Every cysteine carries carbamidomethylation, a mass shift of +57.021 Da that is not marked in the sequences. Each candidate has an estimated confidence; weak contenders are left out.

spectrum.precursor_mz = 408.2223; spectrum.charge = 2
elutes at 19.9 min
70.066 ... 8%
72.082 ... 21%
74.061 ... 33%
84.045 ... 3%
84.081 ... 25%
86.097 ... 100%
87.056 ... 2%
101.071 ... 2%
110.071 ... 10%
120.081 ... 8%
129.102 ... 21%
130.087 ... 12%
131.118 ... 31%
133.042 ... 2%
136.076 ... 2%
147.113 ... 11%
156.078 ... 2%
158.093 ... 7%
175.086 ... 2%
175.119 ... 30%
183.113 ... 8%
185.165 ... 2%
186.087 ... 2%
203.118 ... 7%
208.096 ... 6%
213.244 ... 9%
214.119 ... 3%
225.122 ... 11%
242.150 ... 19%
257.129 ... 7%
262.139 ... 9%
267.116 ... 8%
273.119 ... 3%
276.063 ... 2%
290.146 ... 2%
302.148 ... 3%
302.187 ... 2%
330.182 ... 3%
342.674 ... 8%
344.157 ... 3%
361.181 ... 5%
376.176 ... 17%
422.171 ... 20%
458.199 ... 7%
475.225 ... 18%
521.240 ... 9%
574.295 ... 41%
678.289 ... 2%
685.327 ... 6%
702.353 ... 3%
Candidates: {"LQVNADR": 0.99}
Modified residues: none
Calculated monoisotopic mass: 814.4297 Da
Precursor error: +0.4 ppm
Protein match: Apple domain-containing protein (DPMN_062230, A0A9D4C9F4)
Residues: 34-40
Taxon: Dreissena polymorpha
Residues the ladder does not order: none
Fragment ions:
70.066 ... 8% "unassigned"
72.082 ... 21% "V immonium"
74.061 ... 33% "unassigned"
84.045 ... 3% "Q-NH3 immonium"
84.081 ... 25% "unassigned"
86.097 ... 100% "L/I immonium"
87.056 ... 2% "N immonium"
101.071 ... 2% "Q immonium"
110.071 ... 10% "unassigned"
120.081 ... 8% "unassigned"
129.102 ... 21% "unassigned"
130.087 ... 12% "unassigned"
131.118 ... 31% "unassigned"
133.042 ... 2% "unassigned"
136.076 ... 2% "unassigned"
147.113 ... 11% "unassigned"
156.078 ... 2% "unassigned"
158.093 ... 7% "y1-NH3"
175.086 ... 2% "unassigned"
175.119 ... 30% "y1"
183.113 ... 8% "unassigned"
185.165 ... 2% "unassigned"
186.087 ... 2% "int NA"
203.118 ... 7% "unassigned"
208.096 ... 6% "unassigned"
213.244 ... 9% "unassigned"
214.119 ... 3% "int VN"
225.122 ... 11% "b2-NH3"
242.150 ... 19% "b2"
257.129 ... 7% "unassigned"
262.139 ... 9% "unassigned"
267.116 ... 8% "unassigned"
273.119 ... 3% "y2-NH3"
276.063 ... 2% "unassigned"
290.146 ... 2% "y2"
302.148 ... 3% "unassigned"
302.187 ... 2% "unassigned"
330.182 ... 3% "unassigned"
342.674 ... 8% "y6-H2O++"
344.157 ... 3% "y3-NH3"
361.181 ... 5% "y3"
376.176 ... 17% "unassigned"
422.171 ... 20% "unassigned"
458.199 ... 7% "y4-NH3"
475.225 ... 18% "y4"
521.240 ... 9% "unassigned"
574.295 ... 41% "y5"
678.289 ... 2% "unassigned"
685.327 ... 6% "y6-NH3"
702.353 ... 3% "y6"

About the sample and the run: The sample analysed here came from Dreissena polymorpha. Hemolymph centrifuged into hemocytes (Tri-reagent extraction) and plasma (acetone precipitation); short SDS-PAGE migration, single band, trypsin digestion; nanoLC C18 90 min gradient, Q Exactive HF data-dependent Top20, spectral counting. Digest: trypsin. Acquired on Q Exactive HF.